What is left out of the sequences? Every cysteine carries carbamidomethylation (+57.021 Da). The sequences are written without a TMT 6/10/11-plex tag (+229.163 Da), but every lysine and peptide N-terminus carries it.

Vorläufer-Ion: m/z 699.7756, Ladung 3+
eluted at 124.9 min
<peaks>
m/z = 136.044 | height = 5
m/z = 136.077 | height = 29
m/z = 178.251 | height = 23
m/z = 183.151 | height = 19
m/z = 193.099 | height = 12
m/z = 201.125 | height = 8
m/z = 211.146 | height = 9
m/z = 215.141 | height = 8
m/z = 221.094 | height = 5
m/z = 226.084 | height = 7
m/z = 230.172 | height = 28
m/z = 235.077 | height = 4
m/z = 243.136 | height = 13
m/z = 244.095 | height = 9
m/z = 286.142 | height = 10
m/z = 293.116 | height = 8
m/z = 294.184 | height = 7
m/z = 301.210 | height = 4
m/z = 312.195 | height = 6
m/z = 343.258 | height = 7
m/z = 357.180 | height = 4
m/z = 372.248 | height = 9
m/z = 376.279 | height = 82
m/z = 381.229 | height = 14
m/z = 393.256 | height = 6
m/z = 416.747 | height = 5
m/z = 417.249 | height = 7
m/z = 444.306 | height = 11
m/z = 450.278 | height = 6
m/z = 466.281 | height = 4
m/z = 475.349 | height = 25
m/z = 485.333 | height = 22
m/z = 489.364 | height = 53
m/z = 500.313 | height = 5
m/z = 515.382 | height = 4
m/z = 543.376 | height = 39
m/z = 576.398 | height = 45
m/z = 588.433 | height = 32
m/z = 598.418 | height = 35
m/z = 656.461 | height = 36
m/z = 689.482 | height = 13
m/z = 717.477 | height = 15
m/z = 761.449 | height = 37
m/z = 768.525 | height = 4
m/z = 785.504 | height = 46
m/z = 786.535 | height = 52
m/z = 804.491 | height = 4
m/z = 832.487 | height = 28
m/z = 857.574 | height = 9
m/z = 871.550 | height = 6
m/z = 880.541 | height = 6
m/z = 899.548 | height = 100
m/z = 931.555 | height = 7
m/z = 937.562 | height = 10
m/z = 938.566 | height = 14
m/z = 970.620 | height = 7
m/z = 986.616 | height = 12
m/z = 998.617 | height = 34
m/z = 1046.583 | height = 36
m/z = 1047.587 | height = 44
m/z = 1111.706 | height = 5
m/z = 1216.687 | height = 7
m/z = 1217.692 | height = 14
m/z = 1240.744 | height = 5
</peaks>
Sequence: LTVLENVIEAPLTVK [almost certain]
Elemental formula: C91[13C]8H171N19[15N]2O27
Explained intensity: 56%
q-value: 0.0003
From protein: ABC transporter related (Dhaf_4548, B8FWQ1)
Position in protein: 104-118
Protein's organism: Desulfitobacterium hafniense
Cleavage: one end was not made by the enzyme
Order not fixed by the main ion series: none
Fragment ions: 183.15 -> int. PL-CO, 201.13 -> int. TV, 211.15 -> int. PL, 215.14 -> int. LT, 226.08 -> int. EN-H2O, 230.17 -> tag ion, 243.14 -> int. LE, 244.10 -> int. EN, 294.18 -> int. PLT-H2O, 312.20 -> int. PLT, 343.26 -> b1+, 357.18 -> int. LEN, 376.28 -> y1+, 444.31 -> b2+, 475.35 -> y2+, 515.38 -> a3+, 543.38 -> b3+, 576.40 -> y3+, 656.46 -> b4+, 689.48 -> y4+, 768.53 -> y5-H2O+, 785.50 -> b5+, 786.54 -> y5+, 857.57 -> y6+, 871.55 -> a6+, 899.55 -> b6+, 970.62 -> a7+, 986.62 -> y7+, 998.62 -> b7+, 1111.71 -> b8+, 1240.74 -> b9+

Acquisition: Species sampled: Desulfitobacterium hafniense DCB-2. Recorded for this sample: strain: DCB-2; material: cells; extract: OFF-Gel peptide fraction; fraction: 02. Digested with trypsin. Fragmentation by HCD; spectra measured on Orbitrap Fusion Lumos.